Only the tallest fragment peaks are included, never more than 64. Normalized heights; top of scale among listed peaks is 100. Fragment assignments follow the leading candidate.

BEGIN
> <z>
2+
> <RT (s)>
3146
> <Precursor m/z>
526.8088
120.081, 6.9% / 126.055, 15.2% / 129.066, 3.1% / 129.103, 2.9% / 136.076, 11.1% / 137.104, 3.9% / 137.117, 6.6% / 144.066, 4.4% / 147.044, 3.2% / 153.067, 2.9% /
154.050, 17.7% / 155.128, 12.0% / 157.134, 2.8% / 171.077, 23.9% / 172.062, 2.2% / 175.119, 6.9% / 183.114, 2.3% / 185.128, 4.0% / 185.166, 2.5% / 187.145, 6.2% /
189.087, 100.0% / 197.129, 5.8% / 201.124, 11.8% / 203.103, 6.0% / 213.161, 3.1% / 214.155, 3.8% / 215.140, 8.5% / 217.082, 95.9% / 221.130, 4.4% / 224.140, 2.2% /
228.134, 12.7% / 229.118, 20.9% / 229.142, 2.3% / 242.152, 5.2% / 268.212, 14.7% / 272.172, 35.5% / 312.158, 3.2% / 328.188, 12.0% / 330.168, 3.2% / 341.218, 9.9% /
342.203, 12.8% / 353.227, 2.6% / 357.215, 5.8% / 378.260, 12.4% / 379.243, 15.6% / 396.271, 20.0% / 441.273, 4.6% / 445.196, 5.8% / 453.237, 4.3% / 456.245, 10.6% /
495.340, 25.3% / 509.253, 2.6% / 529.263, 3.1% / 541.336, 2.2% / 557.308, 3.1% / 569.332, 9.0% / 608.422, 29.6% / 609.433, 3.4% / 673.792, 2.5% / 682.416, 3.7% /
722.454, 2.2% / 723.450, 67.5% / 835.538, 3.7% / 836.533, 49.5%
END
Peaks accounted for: 155.13 is y1 +K[Label:13C(6)15N(2)], 268.21 is y2 +I, 396.27 is y3 +Q, 495.34 is y4 +V, 608.42 is y5 +L, 723.45 is y6 +D, 836.53 is y7 +I, 217.08 is b2 +SE, 330.17 is b3 +I, 445.20 is b4 +D, 137.12 is y1-H2O, 378.26 is y3-H2O, 379.24 is y3-NH3, 353.23 is y6-H2O^2, 312.16 is b3-H2O, 189.09 is a2, 185.17 is int(LV-CO), 201.12 is int(ID-CO), 213.16 is int(LV), 214.16 is int(QI-CO), 228.13 is int(VQ), 229.12 is int(ID), 242.15 is int(QI), 328.19 is int(DLV), 341.22 is int(LVQ), 342.20 is int(IDL), 441.27 is int(IDLV), 456.25 is int(DLVQ)
Assignment: SEIDLVQIK[Label:13C(6)15N(2)]
Certainty: 0.99
Mods: a heavy SILAC label on K9
Monoisotopic mass: 1051.6005 Da
Precursor mass error: +2.4 ppm
Matched intensity: 71%
Backbone bonds with an ion: 7 of 8
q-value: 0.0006
Protein match: Annexin A7 (ANXA7, P20073)
Species: Homo sapiens
Measured neutral mass: 1051.603 Da
Order taken from the database: S1-E2

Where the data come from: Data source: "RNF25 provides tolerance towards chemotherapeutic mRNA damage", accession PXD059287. Material from Homo sapiens was analysed. Sample conditions: strain: HAP1; material: cells; dose: 5 µM; time: 4 hours; extract: diGly (ubiquitin remnant) peptide enrichment. The sample was digested using trypsin. Instrument = Q Exactive Plus; fragmentation = HCD.